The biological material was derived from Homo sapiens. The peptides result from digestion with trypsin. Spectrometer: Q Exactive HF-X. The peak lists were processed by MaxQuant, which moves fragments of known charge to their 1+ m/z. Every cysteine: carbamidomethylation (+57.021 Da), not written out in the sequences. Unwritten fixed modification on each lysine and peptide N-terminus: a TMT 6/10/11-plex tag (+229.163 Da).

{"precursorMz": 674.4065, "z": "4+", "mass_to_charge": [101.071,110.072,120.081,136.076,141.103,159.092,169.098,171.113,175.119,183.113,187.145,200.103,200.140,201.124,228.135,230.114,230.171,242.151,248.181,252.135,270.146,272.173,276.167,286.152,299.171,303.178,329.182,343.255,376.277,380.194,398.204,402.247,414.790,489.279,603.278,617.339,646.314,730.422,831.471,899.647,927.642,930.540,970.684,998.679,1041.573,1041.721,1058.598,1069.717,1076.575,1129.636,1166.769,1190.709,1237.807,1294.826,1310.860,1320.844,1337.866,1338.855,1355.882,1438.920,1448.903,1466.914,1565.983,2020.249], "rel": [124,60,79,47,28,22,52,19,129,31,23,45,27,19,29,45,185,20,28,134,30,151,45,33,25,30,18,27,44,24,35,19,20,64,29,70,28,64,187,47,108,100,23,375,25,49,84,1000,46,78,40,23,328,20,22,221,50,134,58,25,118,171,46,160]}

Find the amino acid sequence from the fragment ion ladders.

A neutral mass of 2693.597 Da follows from the precursor at m/z 674.4065 with charge 4+.

The y ions, taken from the C-terminus, build up from water plus a proton (19.018):
y1 175.119: +156.101 = R
y2 303.178: +128.059 = Q
y3 402.247: +99.069 = V
y4 489.279: +87.032 = S
y5 617.339: +128.060 = Q
y6 730.422: +113.083 = L/I
y7 831.471: +101.049 = T
y8 930.540: +99.069 = V
y9 1058.598: +128.058 = Q
y10 1129.636: +71.038 = A
What is left from the last y ion to MH+: 1564.97 = a gap (residues unknown)

b ladder, starting at 1.007 for a proton, read from the N-terminus:
b1 343.255: +342.248 = L/I with the terminal +229.16
b(n) 927.642: +584.387 = a gap (residues unknown)
b(n) 998.679: +71.037 = A
b(n) 1069.717: +71.038 = A
b(n) 1166.769: +97.052 = P
b(n) 1237.807: +71.038 = A
b(n) 1338.855: +101.048 = T
b(n) 1466.914: +128.059 = Q
b(n) 1565.983: +99.069 = V

These steps get as far as L[584.387 Da]AAPATQVAQVTLQSVQR, leaving the gaps open. Leu and Ile weigh the same, so both are written L.

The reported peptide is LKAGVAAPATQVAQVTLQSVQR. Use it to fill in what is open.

584.387: K(+229.16)AGV, 584.385 by calculation
The whole peptide comes to 2693.596 Da, against 2693.597 measured.

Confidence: 99%
Annotation: 1069.717: b7+; 998.679: b6+; 1237.807: b9+; 1320.844: b10-H2O+; 831.471: y7+; 230.171: whole tag; 1466.914: b11+; 252.135: int PAT-H2O; 1338.855: b10+; 175.119: y1+; 101.071: imm(Q); 1448.903: b11-H2O+; 927.642: b5+; 930.540: y8+; 1058.598: y9+; 1129.636: y10+; 617.339: y5+; 489.279: y4+; 730.422: y6+; 169.098: int AP; 1041.721: a7+; 899.647: a5+; 1565.983: b12+; 200.103: int AQ; 230.114: int TQ; 1166.769: b8+; 398.204: int PATQ; 286.152: y2-NH3+; 183.113: int VT-H2O; 270.146: int PAT; 303.178: y2+; 228.135: int QV; 141.103: int AP-CO; 200.140: int QV-CO; 343.255: b1+; 299.171: int QVA; 1041.573: y9-NH3+; 1438.920: a11+; 970.684: a6+; 1310.860: a10+; 242.151: int LQ; 414.790: b4++; 201.124: int VT; 402.247: y3+; 171.113: int VA; 329.182: int TQV